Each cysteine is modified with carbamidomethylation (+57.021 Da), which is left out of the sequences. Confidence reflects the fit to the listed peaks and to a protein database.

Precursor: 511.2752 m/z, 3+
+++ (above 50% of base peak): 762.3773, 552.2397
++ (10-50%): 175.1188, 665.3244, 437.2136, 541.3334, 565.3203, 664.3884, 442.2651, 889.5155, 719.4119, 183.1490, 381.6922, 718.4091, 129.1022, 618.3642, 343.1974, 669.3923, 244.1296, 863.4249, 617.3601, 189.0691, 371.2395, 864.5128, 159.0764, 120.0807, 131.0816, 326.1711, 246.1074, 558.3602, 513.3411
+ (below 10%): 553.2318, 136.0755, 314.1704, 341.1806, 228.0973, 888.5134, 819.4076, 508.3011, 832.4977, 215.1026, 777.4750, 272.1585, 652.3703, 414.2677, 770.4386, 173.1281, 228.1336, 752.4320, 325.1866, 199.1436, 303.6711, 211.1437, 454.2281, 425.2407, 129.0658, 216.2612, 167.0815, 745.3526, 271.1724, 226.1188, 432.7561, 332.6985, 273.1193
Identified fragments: immonium F at 120.0807, y1 at 175.1188, internal PL-CO at 183.1490, internal VV at 199.1436, internal PL at 211.1437, internal DV at 215.1026, b2-H2O at 226.1188, internal VQ at 228.1336, b2 at 244.1296, b5++ at 271.1724, y2-NH3 at 273.1193, internal DVV at 314.1704, b3-H2O at 325.1866, b3-NH3 at 326.1711, b3 at 343.1974, y6++ at 381.6922, a4 at 414.2677, b4-NH3 at 425.2407, y3 at 437.2136, b4 at 442.2651, a5 at 513.3411, b5 at 541.3334, y4 at 552.2397, b6-NH3 at 652.3703, y5 at 665.3244, b6 at 669.3923, y6-NH3 at 745.3526, b7-H2O at 752.4320, y6 at 762.3773, b7 at 770.4386, y7 at 863.4249
Peptide matches:
- KDVVVQTPLDFDR [high]
Mods: none
Formula: C68H110N18O22
Explained intensity: 58%
Bond coverage: 10 of 12
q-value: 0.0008
Species: Streptococcus mutans
Precursor neutral mass: 1530.804 Da
Order not shown by the fragments: K1-D2, F11-D12

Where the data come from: Sample organism: Streptococcus mutans serotype C. The enzyme used for digestion was trypsin. What were the spectra measured on? Q Exactive HF.